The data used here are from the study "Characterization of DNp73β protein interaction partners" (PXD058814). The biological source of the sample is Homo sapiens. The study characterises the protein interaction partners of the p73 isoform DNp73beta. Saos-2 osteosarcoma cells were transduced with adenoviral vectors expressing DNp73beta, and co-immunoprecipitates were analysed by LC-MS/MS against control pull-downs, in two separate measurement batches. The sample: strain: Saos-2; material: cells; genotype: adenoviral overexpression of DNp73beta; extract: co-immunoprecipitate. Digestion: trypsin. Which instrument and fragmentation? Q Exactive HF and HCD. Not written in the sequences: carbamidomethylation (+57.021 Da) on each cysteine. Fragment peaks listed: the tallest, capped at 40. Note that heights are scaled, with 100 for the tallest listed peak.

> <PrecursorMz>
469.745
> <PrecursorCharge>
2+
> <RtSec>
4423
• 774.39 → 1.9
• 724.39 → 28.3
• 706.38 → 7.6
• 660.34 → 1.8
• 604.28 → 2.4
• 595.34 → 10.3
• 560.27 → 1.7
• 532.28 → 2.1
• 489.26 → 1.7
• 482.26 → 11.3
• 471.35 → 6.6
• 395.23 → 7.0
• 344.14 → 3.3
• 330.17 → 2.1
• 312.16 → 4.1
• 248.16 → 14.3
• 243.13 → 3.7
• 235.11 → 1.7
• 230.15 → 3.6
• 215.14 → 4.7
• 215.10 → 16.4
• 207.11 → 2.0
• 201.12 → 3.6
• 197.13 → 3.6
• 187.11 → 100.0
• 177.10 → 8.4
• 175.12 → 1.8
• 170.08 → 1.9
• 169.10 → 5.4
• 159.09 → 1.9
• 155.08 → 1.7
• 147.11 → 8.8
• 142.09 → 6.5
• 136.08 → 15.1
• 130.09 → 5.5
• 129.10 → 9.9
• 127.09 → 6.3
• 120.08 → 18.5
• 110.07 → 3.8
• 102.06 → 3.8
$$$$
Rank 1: DVELSFTK - 99%
Molecular formula: C42H67N9O15
Theoretical neutral mass: 937.4757 Da
Matched intensity: 78%
Backbone bonds with an ion: 6 of 7
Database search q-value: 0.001
Protein match: Heterogeneous nuclear ribonucleoprotein U-like protein 1 (HNRNPUL1, Q9BUJ2)
Cleavage: one end was not made by the enzyme
Order not shown by the fragments: D1-V2
Peak assignments:
imm(E): 102.06
imm(F): 120.08
y1-H2O: 129.10
y1-NH3: 130.09
y1: 147.11
a2: 187.11
internal LS: 201.12
internal SF-CO: 207.11
b2: 215.10
internal EL-CO: 215.14
y2-H2O: 230.15
internal SF: 235.11
internal EL: 243.13
y2: 248.16
internal ELS-H2O: 312.16
internal ELS: 330.17
b3: 344.14
y3: 395.23
y4: 482.26
y5: 595.34
y6-H2O: 706.38
y6: 724.39